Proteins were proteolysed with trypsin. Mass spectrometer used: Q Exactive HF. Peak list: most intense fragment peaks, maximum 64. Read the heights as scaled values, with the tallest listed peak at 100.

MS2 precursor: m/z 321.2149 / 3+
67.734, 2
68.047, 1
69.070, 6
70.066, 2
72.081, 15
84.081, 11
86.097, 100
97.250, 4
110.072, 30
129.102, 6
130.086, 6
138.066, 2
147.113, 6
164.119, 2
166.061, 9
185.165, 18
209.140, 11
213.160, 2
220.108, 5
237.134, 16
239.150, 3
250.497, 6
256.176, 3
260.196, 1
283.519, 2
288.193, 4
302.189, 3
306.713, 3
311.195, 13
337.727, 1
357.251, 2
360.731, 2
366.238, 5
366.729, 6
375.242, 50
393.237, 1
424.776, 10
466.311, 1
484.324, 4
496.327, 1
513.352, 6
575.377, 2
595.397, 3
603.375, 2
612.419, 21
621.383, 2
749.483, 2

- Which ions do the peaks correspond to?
  86.10 = Imm-L/I | 375.24 = y6^2 | 110.07 = Imm-H | 612.42 = y5 | 185.17 = a2 | 237.13 = int(VH) | 72.08 = Imm-V | 209.14 = int(VH-28) | 84.08 = Imm-K-17 | 424.78 = y7^2 | 513.35 = y4 | 147.11 = y1 | 250.50 = y6^3 | 130.09 = y1-17 | 129.10 = y1-18 | 366.73 = y6-17^2 | 256.18 = int(VR) | 306.71 = y5^2 | 595.40 = y5-17 | 749.48 = y6 | 357.25 = y3 | 70.07 = Imm-P | 283.52 = y7^3 | 213.16 = b2 | 393.24 = int(HVR) | 466.31 = int(VRPL) | 496.33 = y4-17 | 260.20 = y2

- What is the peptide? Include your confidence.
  {"IVHVRPLK": "99%"}